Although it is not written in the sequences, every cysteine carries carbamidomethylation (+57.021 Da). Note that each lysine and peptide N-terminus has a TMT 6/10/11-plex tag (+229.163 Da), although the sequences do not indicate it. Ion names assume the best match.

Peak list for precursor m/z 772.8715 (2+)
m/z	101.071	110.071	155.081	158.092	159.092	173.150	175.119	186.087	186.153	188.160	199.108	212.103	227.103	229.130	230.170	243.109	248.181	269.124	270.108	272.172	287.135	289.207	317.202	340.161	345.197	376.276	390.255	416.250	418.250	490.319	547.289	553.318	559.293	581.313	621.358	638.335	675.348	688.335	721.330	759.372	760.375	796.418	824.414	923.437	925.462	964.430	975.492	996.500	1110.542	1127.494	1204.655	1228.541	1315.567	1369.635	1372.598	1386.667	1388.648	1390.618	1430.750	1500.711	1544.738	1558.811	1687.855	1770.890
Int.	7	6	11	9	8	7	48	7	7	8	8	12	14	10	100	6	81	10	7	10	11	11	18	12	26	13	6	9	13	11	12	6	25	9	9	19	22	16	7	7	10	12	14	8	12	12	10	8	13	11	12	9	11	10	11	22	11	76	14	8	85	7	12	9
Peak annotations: {"y1-NH3": 158.092, "Imm-W": 159.092, "y1": 175.119, "cleaved tag": 230.170, "y2-NH3": 287.135, "a1": 289.207, "b1": 317.202, "a2": 390.255, "b2": 418.250, "a3": 553.318, "b3": 581.313, "b4": 638.335, "y6": 721.330, "a5": 796.418, "b5": 824.414, "b6": 925.462, "y8": 964.430, "b7": 996.500, "b8": 1110.542, "y9": 1127.494, "y10": 1228.541, "precursor": 1544.738}
Matches:
1) STYGWTANMER, probability 99%
Calculated mass: 1543.7292 Da; Matched intensity: 42%; Cleavages seen: 9 of 10; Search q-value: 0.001; Observed mass: 1543.728 Da; Stretches of unproven order: M9-E10

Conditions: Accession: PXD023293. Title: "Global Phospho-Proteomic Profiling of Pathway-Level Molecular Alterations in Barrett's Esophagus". Sample origin: Homo sapiens. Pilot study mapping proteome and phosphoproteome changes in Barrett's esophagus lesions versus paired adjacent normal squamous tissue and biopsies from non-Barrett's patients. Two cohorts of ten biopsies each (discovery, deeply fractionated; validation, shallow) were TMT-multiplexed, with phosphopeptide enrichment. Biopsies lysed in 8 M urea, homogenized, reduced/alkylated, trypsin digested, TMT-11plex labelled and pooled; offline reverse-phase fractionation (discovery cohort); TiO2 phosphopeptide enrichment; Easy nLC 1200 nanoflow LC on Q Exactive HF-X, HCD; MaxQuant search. The sample: material: esophageal biopsy; multiplexed: Barrett's esophagus, paired adjacent normal and non-Barrett's control biopsies. Peptides were produced with trypsin as the protease. The instrument was Q Exactive HF-X. These are deconvoluted peaks, so an ion of higher charge, the precursor included, can appear at its 1+ m/z.